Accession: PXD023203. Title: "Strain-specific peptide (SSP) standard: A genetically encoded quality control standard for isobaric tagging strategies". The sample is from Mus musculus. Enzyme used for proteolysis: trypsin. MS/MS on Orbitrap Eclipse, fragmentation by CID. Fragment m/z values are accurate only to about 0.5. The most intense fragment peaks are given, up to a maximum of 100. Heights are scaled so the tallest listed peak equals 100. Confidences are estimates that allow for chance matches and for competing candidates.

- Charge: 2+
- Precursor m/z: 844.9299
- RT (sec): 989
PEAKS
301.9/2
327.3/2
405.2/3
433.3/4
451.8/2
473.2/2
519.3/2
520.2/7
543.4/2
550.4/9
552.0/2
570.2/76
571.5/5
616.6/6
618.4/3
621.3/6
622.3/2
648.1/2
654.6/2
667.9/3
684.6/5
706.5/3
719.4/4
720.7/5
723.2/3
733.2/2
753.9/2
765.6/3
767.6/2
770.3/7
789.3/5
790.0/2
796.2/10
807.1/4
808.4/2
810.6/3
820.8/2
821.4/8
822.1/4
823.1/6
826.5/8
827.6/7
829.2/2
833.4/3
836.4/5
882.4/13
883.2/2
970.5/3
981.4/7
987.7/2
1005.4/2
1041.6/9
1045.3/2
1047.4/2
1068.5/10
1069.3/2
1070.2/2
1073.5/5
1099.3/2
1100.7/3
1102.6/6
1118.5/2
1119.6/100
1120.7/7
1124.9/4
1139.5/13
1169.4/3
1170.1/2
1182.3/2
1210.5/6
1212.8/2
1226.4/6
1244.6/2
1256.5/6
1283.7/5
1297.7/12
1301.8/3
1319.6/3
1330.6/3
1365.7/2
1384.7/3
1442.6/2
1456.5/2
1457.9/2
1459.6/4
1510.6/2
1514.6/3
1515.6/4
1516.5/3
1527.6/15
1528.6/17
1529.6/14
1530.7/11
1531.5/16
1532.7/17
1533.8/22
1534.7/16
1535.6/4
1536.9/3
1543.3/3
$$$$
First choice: [TMTpro]-SSAASVYAGAGGSGSR (confidence 99%)
Formula: C63[13C]7H114N20[15N]2O26 | Theoretical neutral mass: 1687.8450 Da | Backbone bonds with an ion: 10 of 15 | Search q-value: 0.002 | Protein: Keratin, type I cytoskeletal 18 (Krt18, P05784) | Protein positions: 31-46 | Organism: Mus musculus | Neutral mass: 1687.845 Da | Cleavage: one end was not made by the enzyme
Ion assignments: y6 520.2 | y9 719.4 | y10 882.4 | y11 981.4 | y12 1068.5 | y13 1139.5 | y13++ 570.2 | y14 1210.5 | y15 1297.7 | b3 550.4 | b4 621.3 | b7 970.5 | b8 1041.6 | b12 1283.7 | b6-H2O 789.3 | b4 13C 622.3 | y10 13C 883.2